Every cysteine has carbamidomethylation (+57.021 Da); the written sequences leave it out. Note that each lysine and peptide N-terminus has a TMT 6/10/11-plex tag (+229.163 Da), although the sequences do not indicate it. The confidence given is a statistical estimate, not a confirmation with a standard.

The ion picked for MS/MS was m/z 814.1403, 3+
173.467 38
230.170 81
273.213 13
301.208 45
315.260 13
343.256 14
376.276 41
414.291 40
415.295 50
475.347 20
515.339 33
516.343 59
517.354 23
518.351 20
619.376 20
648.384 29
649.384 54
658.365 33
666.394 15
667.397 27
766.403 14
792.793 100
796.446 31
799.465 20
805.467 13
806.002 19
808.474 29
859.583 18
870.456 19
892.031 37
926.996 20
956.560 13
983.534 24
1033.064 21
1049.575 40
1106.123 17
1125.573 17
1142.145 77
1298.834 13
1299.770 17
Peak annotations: 376.276 = y1, 475.347 = y2, 859.583 = y6, 1298.834 = y10, 892.031 = y14(2+), 956.560 = y15(2+), 1049.575 = y17(2+), 343.256 = b1, 658.365 = b4, 870.456 = b14(2+), 926.996 = b15(2+), 983.534 = b16(2+), 1033.064 = b17(2+), 1125.573 = b8-NH3, 315.260 = a1, 808.474 = parent-NH3(3+), 230.170 = tag ion
Best match: LGEEPCARPTQISALLVK
Certainty: confident, 99%
Alternatives: n/a
Modifications: only the fixed ones
Mass error: +2.7 ppm
Bond coverage: 9 of 17
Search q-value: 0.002
From protein: Pherophorin domain-containing protein (CHLRE_04g221450v5, A0A2K3DUA6)
Protein positions: 216-233
Termini: one end was not made by the enzyme

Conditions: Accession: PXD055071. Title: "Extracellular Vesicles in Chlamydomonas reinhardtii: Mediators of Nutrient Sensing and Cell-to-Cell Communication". Biological source: Chlamydomonas reinhardtii. Sample details: material: extracellular vesicles from culture medium. Peptides were produced with trypsin as the protease. Instrument: Orbitrap Fusion; fragmentation: HCD.